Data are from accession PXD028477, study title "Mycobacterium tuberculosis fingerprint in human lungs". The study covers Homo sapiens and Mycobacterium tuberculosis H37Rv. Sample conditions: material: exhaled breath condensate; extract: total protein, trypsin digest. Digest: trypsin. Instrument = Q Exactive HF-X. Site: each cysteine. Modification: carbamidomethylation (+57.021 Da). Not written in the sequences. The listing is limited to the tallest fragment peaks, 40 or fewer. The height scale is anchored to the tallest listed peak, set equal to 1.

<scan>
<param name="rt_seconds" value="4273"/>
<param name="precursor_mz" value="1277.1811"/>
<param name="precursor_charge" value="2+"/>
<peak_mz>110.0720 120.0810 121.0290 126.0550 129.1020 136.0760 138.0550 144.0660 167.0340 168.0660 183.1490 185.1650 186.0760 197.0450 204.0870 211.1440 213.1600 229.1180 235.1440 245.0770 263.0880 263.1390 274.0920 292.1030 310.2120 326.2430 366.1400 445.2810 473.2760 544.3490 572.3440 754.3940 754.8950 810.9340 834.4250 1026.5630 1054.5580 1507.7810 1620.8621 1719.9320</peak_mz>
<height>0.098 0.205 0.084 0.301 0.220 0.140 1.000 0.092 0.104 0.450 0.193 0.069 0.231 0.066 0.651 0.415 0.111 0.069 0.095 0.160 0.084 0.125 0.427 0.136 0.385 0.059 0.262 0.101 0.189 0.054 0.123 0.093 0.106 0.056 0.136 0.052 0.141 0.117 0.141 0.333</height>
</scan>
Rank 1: IVLLDESFHPLNELVPLVYVED (highly likely)
Mods: none
Molecular formula: C120H185N25O36
Calculated mass: 2552.3414 Da
Mass error: +2.4 ppm
Matched intensity: 36%
Backbone bonds with an ion: 7 of 21
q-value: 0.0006
Protein match: Alpha-2-macroglobulin (A2M, Q7SIH1)
Location: 148-169
Species: Bos taurus
Marked peaks: 110.0720 immonium H | 120.0810 immonium F | 136.0760 immonium Y | 185.1650 a(2) | 213.1600 b(2) | 245.0770 y(2)-H2O | 263.0880 y(2) | 310.2120 LVP internal | 326.2430 b(3) | 473.2760 PLVY internal | 572.3440 PLVYV internal | 754.3940 b(13)++ | 754.8950 b(13)++ iso1 | 810.9340 b(14)++ | 834.4250 y(7) | 1026.5630 a(9) | 1054.5580 b(9) | 1507.7810 b(13) | 1620.8621 b(14) | 1719.9320 b(15)